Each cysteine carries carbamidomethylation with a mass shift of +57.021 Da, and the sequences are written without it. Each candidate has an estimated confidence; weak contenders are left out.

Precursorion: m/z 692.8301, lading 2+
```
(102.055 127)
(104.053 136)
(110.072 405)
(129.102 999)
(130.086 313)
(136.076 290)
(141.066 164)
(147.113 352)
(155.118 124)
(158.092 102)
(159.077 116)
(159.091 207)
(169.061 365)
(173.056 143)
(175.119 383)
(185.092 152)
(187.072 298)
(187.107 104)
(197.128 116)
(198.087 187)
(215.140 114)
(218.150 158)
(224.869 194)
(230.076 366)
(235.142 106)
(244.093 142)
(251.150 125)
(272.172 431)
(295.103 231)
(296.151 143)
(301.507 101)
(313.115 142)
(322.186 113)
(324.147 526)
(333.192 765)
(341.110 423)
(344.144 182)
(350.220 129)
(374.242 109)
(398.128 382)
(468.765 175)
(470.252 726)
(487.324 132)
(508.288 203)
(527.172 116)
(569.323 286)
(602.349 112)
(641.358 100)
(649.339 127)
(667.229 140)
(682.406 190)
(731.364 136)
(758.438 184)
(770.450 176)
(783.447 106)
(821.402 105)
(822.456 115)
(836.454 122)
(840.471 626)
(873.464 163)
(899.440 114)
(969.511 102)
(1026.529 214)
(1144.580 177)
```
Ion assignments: 147.113 (y(1) +K) | 333.192 (y(2) +W) | 470.252 (y(3) +H) | 569.323 (y(4) +V) | 682.406 (y(5) +L) | 783.447 (y(6) +T) | 840.471 (y(7) +G) | 969.511 (y(8) +E) | 1026.529 (y(9) +G) | 187.072 (b(2) +EG) | 244.093 (b(3) +G) | 129.102 (y(1)-H2O) | 130.086 (y(1)-NH3) | 822.456 (y(7)-H2O) | 169.061 (b(2)-H2O) | 341.110 (b(4)-H2O) | 398.128 (b(5)-H2O) | 527.172 (b(6)-H2O) | 102.055 (a(1)) | 159.077 (a(2)) | 173.056 (int GD) | 197.128 (int TL-H2O) | 215.140 (int TL) | 230.076 (int GGD) | 296.151 (int HW-CO) | 324.147 (int HW) | 350.220 (int LVH) | 110.072 (imm(H)) | 159.091 (imm(W))
Peptide matches:
- EGGDGEGTLVHWK (99%)
Formula: C60H89N17O21
Backbone bonds with an ion: 11 of 12
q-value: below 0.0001
From protein: SRPBCC family protein (OGH68_31175, A0ABY6IEQ1)
Protein's organism: Streptomyces peucetius
Observed mass: 1383.646 Da
Residues whose order the peaks leave open: E1-G2

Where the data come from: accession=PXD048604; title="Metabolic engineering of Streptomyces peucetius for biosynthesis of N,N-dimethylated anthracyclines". In terms of species, the sample is from Streptomyces peucetius subsp. caesius. Protease: trypsin. The fragmentation method was HCD, and the measurements were made on Q Exactive HF.